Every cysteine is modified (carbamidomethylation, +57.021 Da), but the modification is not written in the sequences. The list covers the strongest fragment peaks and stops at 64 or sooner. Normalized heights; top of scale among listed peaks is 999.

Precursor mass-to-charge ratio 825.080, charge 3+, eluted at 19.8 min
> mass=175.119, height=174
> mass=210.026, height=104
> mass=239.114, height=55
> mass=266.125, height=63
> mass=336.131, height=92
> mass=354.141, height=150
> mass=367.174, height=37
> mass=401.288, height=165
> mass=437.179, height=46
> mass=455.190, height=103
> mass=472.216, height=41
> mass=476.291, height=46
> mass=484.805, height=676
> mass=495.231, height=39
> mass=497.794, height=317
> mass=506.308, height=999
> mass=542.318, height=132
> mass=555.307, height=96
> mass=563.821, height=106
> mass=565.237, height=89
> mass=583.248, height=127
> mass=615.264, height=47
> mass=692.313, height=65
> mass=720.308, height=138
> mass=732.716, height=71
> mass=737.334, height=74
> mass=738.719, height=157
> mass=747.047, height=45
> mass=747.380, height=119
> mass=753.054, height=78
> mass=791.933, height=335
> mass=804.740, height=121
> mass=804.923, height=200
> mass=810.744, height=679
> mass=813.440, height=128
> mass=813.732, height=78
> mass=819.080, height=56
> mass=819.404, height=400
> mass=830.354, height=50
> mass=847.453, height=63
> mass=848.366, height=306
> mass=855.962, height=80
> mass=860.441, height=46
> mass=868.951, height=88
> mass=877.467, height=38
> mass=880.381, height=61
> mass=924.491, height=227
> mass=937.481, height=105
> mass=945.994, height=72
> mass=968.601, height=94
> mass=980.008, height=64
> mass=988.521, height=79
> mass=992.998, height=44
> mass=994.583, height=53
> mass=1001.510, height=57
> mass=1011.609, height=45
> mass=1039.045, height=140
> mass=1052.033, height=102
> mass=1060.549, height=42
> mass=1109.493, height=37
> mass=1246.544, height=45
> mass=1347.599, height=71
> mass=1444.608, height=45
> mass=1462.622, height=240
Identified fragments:
| m/z | ion |
|---|---|
| 506.308 | y8(2+) |
| 819.404 | parent-17(3+) |
| 497.794 | y8-17(2+) |
| 848.366 | b7 |
| 1462.622 | b13 |
| 804.923 | y14-17(2+) |
| 175.119 | y1 |
| 401.288 | y3 |
| 354.141 | b3 |
| 720.308 | b6 |
| 813.440 | y14(2+) |
| 583.248 | b5 |
| 563.821 | y9(2+) |
| 937.481 | y16-17(2+) |
| 455.190 | b4 |
| 1052.033 | y18-17(2+) |
| 555.307 | y9-17(2+) |
| 336.131 | b3-18 |
| 565.237 | b5-18 |
| 868.951 | y15-17(2+) |
| 753.054 | y19(3+) |
| 945.994 | y16(2+) |
| 1347.599 | b12 |
| 692.313 | a6 |
| 266.125 | int QH |
| 1001.510 | y17-17(2+) |
| 819.080 | parent-18(3+) |
| 239.114 | int HT |
| 994.583 | y8-17 |
| 830.354 | b7-18 |
| 615.264 | int PTVSDD |
| 437.179 | b4-18 |
| 1011.609 | y8 |
| 1444.608 | b13-18 |
| 1060.549 | y18(2+) |
| 495.231 | int TQHQ |
| 877.467 | y15(2+) |
| 367.174 | int HTQ |
Candidate: SEHTQHQPTVSDDPK(+43.01)ARDLLR (35%); alternatively another sequence or form (65%)

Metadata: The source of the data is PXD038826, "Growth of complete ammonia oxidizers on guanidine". The biological source of the sample is Candidatus Nitrospira inopinata. Digestion of the proteins employed trypsin. The measurements used Q Exactive HF as the mass spectrometer and HCD for fragmentation.